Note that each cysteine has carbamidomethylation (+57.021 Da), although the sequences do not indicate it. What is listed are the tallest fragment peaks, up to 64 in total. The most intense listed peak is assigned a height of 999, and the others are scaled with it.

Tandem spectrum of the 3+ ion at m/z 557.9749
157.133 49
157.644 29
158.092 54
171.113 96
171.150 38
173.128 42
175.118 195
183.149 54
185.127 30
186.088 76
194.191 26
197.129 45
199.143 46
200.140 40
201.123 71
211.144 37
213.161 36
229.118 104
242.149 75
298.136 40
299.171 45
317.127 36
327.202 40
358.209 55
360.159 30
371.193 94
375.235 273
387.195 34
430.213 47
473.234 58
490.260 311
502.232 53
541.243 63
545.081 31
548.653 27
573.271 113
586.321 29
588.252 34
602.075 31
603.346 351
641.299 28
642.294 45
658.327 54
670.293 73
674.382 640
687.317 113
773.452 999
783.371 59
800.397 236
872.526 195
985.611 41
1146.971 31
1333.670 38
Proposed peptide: AAVEMANLVVALDSLR
Certainty: near certain
Mods: none
Calculated mass: 1670.9025 Da
Intensity explained: 88%
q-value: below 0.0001
Taxon: Cupriavidus metallidurans
Precursor neutral mass: 1670.903 Da
Order not fixed by the main ion series: A1-V3, S14-L15
Interpreted peaks: [(175.118, "y1"), (375.235, "y3"), (490.260, "y4"), (603.346, "y5"), (674.382, "y6"), (773.452, "y7"), (872.526, "y8"), (985.611, "y9"), (242.149, "b3"), (371.193, "b4"), (502.232, "b5"), (573.271, "b6"), (687.317, "b7"), (800.397, "b8"), (158.092, "y1-NH3"), (358.209, "y3-NH3"), (473.234, "y4-NH3"), (586.321, "y5-NH3"), (670.293, "b7-NH3"), (783.371, "b8-NH3"), (157.133, "internal AL-CO"), (171.113, "internal AV"), (171.150, "internal VV-CO"), (173.128, "internal SL-CO"), (185.127, "internal AL"), (186.088, "internal AN"), (199.143, "internal VV"), (201.123, "internal SL"), (213.161, "internal LV"), (229.118, "internal VE"), (299.171, "internal ANL"), (317.127, "internal MAN"), (327.202, "internal NLV"), (360.159, "internal VEM"), (430.213, "internal MANL")]

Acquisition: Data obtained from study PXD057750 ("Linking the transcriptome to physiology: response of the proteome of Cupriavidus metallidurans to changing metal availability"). organism=Cupriavidus metallidurans CH34. The sample: medium: Tris-buffered mineral salt medium with sodium gluconate. Enzyme: trypsin. Recorded with HCD fragmentation (instrument: Orbitrap Exploris 480).